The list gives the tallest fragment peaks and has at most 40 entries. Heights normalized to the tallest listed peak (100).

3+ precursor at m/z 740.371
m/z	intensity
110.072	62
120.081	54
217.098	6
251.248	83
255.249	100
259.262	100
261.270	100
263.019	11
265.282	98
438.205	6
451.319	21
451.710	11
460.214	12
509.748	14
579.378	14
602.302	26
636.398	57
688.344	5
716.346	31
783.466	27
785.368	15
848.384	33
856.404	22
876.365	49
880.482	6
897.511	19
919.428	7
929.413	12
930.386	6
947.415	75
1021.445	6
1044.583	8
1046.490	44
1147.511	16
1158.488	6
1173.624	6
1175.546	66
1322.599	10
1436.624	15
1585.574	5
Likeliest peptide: (tmtpro)-C(cam)HNC(cam)AVEFNFGQK(tmtpro)
ID confidence: 0.99
PTMs: a TMTpro tag on the N-terminus, carbamidomethylation on C1, carbamidomethylation on C4 and a TMTpro tag on K13 | Formula: C84[13C]14H149N23[15N]4O27S2 | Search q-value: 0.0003 | Measured neutral mass: 2218.091 Da | Peptide ends: one end was not made by the enzyme | Residues whose order the peaks leave open: C1-H2
Assignments:
110.072,imm H
120.081,imm F
451.319,y1
579.378,y2
602.302,b2
636.398,y3
688.344,a3
716.346,b3
783.466,y4
848.384,a4
876.365,b4
880.482,y5-NH3
897.511,y5
929.413,b5-H2O
930.386,b5-NH3
947.415,b5
1044.583,y6
1046.490,b6
1158.488,b7-NH3
1173.624,y7
1322.599,b8
1436.624,b9

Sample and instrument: This sample is of Cricetulus griseus origin. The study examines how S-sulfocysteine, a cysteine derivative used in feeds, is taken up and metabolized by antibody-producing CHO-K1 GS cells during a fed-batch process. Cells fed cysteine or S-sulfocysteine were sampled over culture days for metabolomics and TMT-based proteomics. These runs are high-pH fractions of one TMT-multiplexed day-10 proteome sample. Digestion of the proteins employed trypsin. The instrument was timsTOF Pro.